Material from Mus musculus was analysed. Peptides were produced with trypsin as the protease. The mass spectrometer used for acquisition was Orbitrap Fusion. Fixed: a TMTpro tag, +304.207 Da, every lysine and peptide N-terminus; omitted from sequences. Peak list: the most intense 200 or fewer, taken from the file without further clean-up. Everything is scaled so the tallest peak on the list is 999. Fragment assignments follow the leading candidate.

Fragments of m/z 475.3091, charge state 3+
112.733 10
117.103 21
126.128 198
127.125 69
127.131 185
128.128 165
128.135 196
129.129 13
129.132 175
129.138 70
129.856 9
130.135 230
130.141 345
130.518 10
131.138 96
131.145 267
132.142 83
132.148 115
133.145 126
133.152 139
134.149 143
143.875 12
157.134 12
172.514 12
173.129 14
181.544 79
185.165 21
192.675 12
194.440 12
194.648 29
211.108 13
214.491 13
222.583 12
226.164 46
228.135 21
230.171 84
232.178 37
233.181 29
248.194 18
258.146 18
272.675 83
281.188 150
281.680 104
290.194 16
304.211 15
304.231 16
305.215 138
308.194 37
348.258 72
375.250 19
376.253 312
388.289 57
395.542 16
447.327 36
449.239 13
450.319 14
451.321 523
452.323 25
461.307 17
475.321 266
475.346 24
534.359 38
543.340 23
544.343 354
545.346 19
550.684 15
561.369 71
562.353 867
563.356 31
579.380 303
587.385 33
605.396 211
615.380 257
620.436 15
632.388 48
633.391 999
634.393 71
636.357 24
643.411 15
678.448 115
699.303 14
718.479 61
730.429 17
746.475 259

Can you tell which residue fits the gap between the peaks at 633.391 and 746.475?
Measured gap 113.084 versus residue mass 113.084: a match to leucine or isoleucine (L/I).

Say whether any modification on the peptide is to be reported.
Modifications to report: none.

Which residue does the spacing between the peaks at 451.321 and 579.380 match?
Between the peaks lies a gap of 128.059, matching glutamine (Q), for which the residue mass is 128.059.

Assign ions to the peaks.
451.321 -> y1 +K, 226.164 -> y1²⁺, 579.380 -> y2 +Q, 290.194 -> y2²⁺, 678.448 -> y3 +V, 376.253 -> b1 +A, 562.353 -> b3 +VS, 633.391 -> b4 +A, 746.475 -> b5 +I, 561.369 -> y2-H2O, 281.680 -> y2-NH3²⁺, 544.343 -> b3-H2O, 615.380 -> b4-H2O, 348.258 -> a1, 447.327 -> a2, 534.359 -> a3, 605.396 -> a4, 718.479 -> a5, 228.135 -> internal VQ, 258.146 -> internal VSA, 305.215 -> whole tag, 126.128 -> reporter, 127.125 -> reporter, 127.131 -> reporter, 128.128 -> reporter, 128.135 -> reporter, 129.129 -> reporter, 129.132 -> reporter, 129.138 -> reporter, 130.135 -> reporter, 130.141 -> reporter, 131.138 -> reporter, 131.145 -> reporter, 132.142 -> reporter, 132.148 -> reporter, 133.145 -> reporter, 133.152 -> reporter, 134.149 -> reporter, 452.323 -> y1 M+1, 545.346 -> b3-H2O M+1, 563.356 -> b3 M+1, 634.393 -> b4 M+1

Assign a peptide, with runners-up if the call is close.
AVSAIVQK, 99%

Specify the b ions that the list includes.
b1, b3, b4 and b5.